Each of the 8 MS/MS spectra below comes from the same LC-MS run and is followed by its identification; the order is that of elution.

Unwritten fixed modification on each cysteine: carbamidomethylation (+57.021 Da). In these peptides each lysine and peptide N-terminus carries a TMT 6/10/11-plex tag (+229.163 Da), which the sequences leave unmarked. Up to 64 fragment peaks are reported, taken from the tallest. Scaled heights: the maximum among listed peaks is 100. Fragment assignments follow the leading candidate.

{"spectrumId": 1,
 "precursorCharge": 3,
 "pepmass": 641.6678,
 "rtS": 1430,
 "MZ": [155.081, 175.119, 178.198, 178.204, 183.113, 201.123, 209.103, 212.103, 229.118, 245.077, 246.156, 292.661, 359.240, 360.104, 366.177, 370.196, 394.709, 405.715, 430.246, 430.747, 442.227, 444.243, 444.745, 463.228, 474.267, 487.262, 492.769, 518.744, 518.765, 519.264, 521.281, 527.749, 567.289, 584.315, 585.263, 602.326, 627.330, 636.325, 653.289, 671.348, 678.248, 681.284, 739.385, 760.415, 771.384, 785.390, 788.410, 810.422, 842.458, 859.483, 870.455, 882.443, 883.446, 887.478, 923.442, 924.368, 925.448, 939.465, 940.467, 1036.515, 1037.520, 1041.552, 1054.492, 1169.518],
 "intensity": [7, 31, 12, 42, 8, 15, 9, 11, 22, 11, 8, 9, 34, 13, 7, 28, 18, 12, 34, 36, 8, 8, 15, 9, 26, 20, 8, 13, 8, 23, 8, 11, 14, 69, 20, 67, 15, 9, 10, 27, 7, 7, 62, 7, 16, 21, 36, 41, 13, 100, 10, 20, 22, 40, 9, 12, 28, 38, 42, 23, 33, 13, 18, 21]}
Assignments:
175.119,y1 +R
487.262,y4 +PTN
584.315,y5 +P
292.661,y5 2+
671.348,y6 +S
785.390,y7 +N
882.443,y8 +P
939.465,y9 +G
1036.515,y10 +P
518.765,y10 2+
788.410,b5
394.709,b5 2+
887.478,b6 +V
444.243,b6 2+
492.769,b7 2+ +P
1041.552,b8 +G
521.281,b8 2+
567.289,y5-NH3
627.330,b3-NH3
771.384,b5-NH3
870.455,b6-NH3
760.415,a5
859.483,a6
366.177,internal PGPN
883.446,y8 M+1
940.467,y9 M+1
Leading candidate: REESGVPGPNSPPTNR, 99%

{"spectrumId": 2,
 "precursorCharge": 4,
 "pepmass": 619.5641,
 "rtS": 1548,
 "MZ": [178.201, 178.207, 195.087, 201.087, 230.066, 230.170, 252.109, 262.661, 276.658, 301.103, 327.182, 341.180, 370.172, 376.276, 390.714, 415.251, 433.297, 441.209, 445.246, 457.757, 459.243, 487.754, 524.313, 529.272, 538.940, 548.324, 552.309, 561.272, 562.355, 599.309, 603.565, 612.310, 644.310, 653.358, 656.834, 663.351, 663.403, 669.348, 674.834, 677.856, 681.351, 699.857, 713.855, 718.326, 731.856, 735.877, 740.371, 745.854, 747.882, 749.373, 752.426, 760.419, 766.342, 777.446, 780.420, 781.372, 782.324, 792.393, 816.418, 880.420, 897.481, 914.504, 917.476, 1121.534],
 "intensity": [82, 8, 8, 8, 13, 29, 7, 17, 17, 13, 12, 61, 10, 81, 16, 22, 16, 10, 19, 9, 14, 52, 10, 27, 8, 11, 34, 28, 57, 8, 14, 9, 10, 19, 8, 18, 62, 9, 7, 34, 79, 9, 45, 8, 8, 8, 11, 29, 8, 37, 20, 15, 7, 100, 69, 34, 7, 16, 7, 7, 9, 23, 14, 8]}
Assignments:
376.276,y1 +K
562.355,y2 +W
663.403,y3 +T
777.446,y4 +N
914.504,y5 +H
457.757,y5 2+
677.856,y10 2+
415.251,b2 +GQ
552.309,b3 +H
276.658,b3 2+
681.351,b4 +E
341.180,b4 2+
780.420,b5 +V
390.714,b5 2+
917.476,b6 +H
459.243,b6 2+
487.754,b7 2+ +G
1121.534,b8 +M(+15.99)
561.272,b8 2+
745.854,b12 2+
781.372,b13 2+ +A
760.419,y4-NH3
897.481,y5-NH3
669.348,y10-NH3 2+
644.310,b10-H2O 2+
524.313,a3
653.358,a4
752.426,a5
603.565,parent-CH4SO 4+
195.087,internal HG
252.109,internal HN
370.172,internal PSAN
441.209,internal PSANA
230.170,tag ion
Leading candidate: GQHEVHGM(+15.99)PSANAHNTWK, 99%

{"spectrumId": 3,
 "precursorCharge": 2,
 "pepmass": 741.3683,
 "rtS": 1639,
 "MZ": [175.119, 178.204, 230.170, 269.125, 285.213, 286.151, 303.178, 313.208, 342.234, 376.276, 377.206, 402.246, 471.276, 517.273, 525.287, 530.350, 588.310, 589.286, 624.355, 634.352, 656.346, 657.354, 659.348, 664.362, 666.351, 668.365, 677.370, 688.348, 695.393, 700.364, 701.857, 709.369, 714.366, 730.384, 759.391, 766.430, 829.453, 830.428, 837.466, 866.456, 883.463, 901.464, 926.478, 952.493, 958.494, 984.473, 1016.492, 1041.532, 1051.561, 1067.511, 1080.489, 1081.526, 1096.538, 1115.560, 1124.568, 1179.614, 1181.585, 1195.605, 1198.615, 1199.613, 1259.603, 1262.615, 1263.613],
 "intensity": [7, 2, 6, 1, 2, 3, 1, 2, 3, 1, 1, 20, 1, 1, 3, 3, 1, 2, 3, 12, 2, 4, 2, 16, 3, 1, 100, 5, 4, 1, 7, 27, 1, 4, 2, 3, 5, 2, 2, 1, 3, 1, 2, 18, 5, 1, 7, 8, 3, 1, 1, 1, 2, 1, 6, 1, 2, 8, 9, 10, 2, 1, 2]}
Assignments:
175.119,y1 +R
303.178,y2 +Q
402.246,y3 +V
517.273,y4 +D
588.310,y5 +A
659.348,y6 +A
730.384,y7 +A
829.453,y8 +V
958.494,y9 +E
377.206,b1 +M(+15.99)
1080.489,b8
286.151,y2-NH3
1041.532,y10-CH4SO
589.286,b3-CH4SO
759.391,b5-CH4SO
830.428,b6-CH4SO
901.464,b7-CH4SO
1016.492,b8-CH4SO
1115.560,b9-CH4SO
709.369,parent-CH4SO 2+
230.170,tag ion
Leading candidate: M(+15.99)M(+15.99)EVAAADVQR, 90%

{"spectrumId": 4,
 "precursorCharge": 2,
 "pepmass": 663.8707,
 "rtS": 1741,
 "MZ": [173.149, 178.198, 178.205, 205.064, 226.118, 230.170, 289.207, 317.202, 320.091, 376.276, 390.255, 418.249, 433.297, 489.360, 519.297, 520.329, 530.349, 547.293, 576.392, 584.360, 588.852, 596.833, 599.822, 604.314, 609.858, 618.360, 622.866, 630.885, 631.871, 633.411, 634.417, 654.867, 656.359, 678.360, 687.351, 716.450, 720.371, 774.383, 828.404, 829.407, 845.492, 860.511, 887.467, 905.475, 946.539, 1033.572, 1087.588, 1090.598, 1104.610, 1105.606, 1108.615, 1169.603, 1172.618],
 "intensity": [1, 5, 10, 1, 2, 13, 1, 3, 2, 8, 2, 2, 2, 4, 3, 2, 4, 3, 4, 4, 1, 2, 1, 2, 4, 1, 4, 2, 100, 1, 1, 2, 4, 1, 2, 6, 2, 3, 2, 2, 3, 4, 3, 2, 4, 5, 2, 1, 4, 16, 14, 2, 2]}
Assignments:
376.276,y1 +K
489.360,y2 +L
576.392,y3 +S
317.202,b1 +S
418.249,b2 +T
547.293,b3 +E
604.314,b4 +G
716.450,y5-CH4SO
845.492,y6-CH4SO
946.539,y7-CH4SO
687.351,b5-CH4SO
774.383,b6-CH4SO
887.467,b7-CH4SO
289.207,a1
390.255,a2
519.297,a3
631.871,parent-CH4SO 2+
654.867,parent-H2O 2+
230.170,tag ion
Leading candidate: STEGM(+15.99)SLK, 90%

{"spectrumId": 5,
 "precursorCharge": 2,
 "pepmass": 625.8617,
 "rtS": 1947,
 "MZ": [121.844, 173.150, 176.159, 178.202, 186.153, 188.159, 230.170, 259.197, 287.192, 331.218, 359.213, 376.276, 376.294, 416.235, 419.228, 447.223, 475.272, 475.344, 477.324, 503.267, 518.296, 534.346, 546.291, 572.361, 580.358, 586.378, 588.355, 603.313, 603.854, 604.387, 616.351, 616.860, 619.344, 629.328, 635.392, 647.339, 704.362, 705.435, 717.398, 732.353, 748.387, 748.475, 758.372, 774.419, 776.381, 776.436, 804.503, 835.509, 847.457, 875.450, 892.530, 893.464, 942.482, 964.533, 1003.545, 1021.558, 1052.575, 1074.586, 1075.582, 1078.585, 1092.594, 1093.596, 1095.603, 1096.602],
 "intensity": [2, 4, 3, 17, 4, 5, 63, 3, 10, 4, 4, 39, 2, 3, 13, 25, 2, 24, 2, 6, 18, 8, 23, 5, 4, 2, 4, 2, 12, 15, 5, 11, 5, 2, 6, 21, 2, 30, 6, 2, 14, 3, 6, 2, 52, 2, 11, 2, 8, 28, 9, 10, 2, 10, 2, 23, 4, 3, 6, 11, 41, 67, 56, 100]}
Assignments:
376.276,y1 +K
475.344,y2 +V
604.387,y3 +E
705.435,y4 +T
804.503,y5 +V
964.533,y6 +C
287.192,b1 +G
447.223,b2 +C
546.291,b3 +V
647.339,b4 +T
776.381,b5 +E
875.450,b6 +V
586.378,y3-H2O
629.328,b4-H2O
758.372,b5-H2O
259.197,a1
419.228,a2
518.296,a3
619.344,a4
748.387,a5
847.457,a6
616.860,parent-H2O 2+
230.170,tag ion
Leading candidate: GCVTEVK, 99%

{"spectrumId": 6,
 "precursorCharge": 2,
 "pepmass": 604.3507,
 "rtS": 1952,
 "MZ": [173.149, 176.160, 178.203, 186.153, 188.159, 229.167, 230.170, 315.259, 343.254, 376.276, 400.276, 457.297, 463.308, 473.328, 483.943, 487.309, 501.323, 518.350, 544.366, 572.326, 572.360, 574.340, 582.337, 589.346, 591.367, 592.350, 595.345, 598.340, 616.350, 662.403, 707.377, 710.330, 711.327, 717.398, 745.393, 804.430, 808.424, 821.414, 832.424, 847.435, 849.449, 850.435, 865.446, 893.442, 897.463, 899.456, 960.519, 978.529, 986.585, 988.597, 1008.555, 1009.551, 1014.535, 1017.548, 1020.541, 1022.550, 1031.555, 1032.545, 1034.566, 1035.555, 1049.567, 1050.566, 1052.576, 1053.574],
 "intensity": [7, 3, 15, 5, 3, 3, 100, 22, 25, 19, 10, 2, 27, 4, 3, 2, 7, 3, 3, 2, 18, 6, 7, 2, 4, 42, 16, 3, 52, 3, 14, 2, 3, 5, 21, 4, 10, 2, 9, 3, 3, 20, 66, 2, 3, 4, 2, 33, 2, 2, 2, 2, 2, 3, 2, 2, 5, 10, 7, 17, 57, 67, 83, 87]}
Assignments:
376.276,y1 +K
463.308,y2 +S
592.350,y3 +E
707.377,y4 +D
808.424,y5 +T
865.446,y6 +G
343.254,b1 +L
400.276,b2 +G
501.323,b3 +T
616.350,b4 +D
745.393,b5 +E
832.424,b6 +S
574.340,y3-H2O
847.435,y6-H2O
598.340,b4-H2O
315.259,a1
473.328,a3
717.398,a5
804.430,a6
595.345,parent-H2O 2+
230.170,tag ion
Leading candidate: LGTDESK, 99%

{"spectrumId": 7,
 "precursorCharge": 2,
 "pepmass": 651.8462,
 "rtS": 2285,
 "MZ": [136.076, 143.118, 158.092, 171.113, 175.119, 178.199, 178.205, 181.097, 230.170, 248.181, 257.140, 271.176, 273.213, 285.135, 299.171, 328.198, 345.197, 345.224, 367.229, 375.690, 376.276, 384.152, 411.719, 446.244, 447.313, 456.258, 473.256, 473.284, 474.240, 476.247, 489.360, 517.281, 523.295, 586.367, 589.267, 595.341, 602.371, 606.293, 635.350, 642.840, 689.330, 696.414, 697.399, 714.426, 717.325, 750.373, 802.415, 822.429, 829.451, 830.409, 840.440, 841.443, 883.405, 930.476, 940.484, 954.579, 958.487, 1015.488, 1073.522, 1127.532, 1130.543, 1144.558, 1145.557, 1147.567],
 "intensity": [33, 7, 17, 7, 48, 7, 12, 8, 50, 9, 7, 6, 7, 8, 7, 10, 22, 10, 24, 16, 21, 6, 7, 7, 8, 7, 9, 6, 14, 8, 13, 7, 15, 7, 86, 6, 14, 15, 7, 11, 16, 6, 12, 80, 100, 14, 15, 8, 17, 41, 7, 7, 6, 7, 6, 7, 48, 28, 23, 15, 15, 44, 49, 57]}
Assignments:
175.119,y1 +R
345.224,y3 +GL
473.284,y4 +Q
586.367,y5 +I
714.426,y6 +Q
829.451,y7 +D
958.487,y8 +E
345.197,b1 +D
474.240,b2 +E
589.267,b3 +D
717.325,b4 +Q
830.409,b5 +I
1015.488,b7 +QG
158.092,y1-NH3
271.176,y2-NH3
328.198,y3-NH3
456.258,y4-NH3
697.399,y6-NH3
940.484,y8-H2O
446.244,a2
689.330,a4
802.415,a5
642.840,parent-H2O 2+
143.118,internal GL-CO
171.113,internal GL
299.171,internal IQG
230.170,tag ion
Leading candidate: DEDQIQGLR, 99%

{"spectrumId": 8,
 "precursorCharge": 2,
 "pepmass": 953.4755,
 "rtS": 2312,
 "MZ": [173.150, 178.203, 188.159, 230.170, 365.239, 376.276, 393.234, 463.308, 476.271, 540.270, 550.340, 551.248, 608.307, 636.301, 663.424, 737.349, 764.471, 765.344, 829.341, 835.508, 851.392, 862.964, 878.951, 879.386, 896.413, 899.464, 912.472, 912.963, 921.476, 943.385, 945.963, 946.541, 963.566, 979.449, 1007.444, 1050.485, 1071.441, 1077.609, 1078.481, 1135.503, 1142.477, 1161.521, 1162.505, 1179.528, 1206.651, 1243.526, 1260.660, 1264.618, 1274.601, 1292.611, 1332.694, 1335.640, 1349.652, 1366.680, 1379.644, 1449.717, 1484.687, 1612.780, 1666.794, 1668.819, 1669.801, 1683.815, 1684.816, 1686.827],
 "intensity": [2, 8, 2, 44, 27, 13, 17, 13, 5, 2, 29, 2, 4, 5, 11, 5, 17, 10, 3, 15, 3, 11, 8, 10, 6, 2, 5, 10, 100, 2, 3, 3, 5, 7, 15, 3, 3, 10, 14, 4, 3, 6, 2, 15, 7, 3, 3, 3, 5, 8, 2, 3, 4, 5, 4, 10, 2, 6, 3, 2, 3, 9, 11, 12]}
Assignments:
376.276,y1 +K
463.308,y2 +S
550.340,y3 +S
663.424,y4 +I
764.471,y5 +T
835.508,y6 +A
963.566,y7 +Q
1077.609,y8 +N
1206.651,y9 +E
1366.680,y10 +C
393.234,b1 +Y
540.270,b2 +M(+15.99)
829.341,b4 +CE
943.385,b5 +N
1071.441,b6 +Q
1142.477,b7 +A
1243.526,b8 +T
946.541,y7-NH3
1349.652,y10-NH3
1449.717,y11-CH4SO
476.271,b2-CH4SO
636.301,b3-CH4SO
765.344,b4-CH4SO
879.386,b5-CH4SO
1007.444,b6-CH4SO
1078.481,b7-CH4SO
1179.528,b8-CH4SO
1292.611,b9-CH4SO
1379.644,b10-CH4SO
365.239,a1
921.476,parent-CH4SO 2+
230.170,tag ion
Leading candidate: YM(+15.99)CENQATISSK, 99%

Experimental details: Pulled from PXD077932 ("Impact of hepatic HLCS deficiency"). organism=Mus musculus. Sample conditions: run type: fraction series; material: liver; genotype: Hlcs floxed; time: 24 h fasted; tmt mix: eGFP-injected control and iCre-injected Hlcs liver knockout; fraction: 13. Peptides were generated by digestion with trypsin. Acquisition details: instrument Orbitrap Fusion Lumos, fragmentation HCD.